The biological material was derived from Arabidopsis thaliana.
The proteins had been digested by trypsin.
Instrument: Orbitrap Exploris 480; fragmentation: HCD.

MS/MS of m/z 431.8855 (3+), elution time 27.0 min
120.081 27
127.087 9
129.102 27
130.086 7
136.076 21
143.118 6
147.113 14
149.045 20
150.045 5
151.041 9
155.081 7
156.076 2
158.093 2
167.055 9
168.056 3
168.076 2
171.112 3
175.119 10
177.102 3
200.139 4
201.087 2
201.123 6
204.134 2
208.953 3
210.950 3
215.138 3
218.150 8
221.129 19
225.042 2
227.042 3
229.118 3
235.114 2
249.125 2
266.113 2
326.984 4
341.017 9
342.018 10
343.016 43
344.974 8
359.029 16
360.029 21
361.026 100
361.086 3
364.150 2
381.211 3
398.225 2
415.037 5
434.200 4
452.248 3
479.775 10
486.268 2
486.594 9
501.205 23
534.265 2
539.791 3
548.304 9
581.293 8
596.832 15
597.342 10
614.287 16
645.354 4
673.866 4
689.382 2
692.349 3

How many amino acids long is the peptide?
11 amino acid residues.

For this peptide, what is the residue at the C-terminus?
K, lysine.

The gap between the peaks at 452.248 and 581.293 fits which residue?
The separation is 129.045, consistent with glutamate (E) at residue mass 129.043.

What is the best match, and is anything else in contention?
NRDDLVEAYAK
Confidence: near certain

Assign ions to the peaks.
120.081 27 unassigned
127.087 9 unassigned
129.102 27 y_1-18
130.086 7 y_1-17
136.076 21 immonium Y
143.118 6 unassigned
147.113 14 y_1
149.045 20 unassigned
150.045 5 unassigned
151.041 9 unassigned
155.081 7 unassigned
156.076 2 unassigned
158.093 2 unassigned
167.055 9 unassigned
168.056 3 unassigned
168.076 2 unassigned
171.112 3 unassigned
175.119 10 unassigned
177.102 3 unassigned
200.139 4 y_2-18
201.087 2 unassigned
201.123 6 y_2-17
204.134 2 unassigned
208.953 3 unassigned
210.950 3 unassigned
215.138 3 unassigned
218.150 8 y_2
221.129 19 unassigned
225.042 2 unassigned
227.042 3 unassigned
229.118 3 unassigned
235.114 2 unassigned
249.125 2 unassigned
266.113 2 unassigned
326.984 4 unassigned
341.017 9 unassigned
342.018 10 unassigned
343.016 43 unassigned
344.974 8 unassigned
359.029 16 unassigned
360.029 21 unassigned
361.026 100 unassigned
361.086 3 unassigned
364.150 2 unassigned
381.211 3 y_3
398.225 2 unassigned
415.037 5 unassigned
434.200 4 unassigned
452.248 3 y_4
479.775 10 unassigned
486.268 2 unassigned
486.594 9 unassigned
501.205 23 b_4
534.265 2 unassigned
539.791 3 unassigned
548.304 9 unassigned
581.293 8 y_5
596.832 15 unassigned
597.342 10 unassigned
614.287 16 b_5
645.354 4 unassigned
673.866 4 unassigned
689.382 2 unassigned
692.349 3 unassigned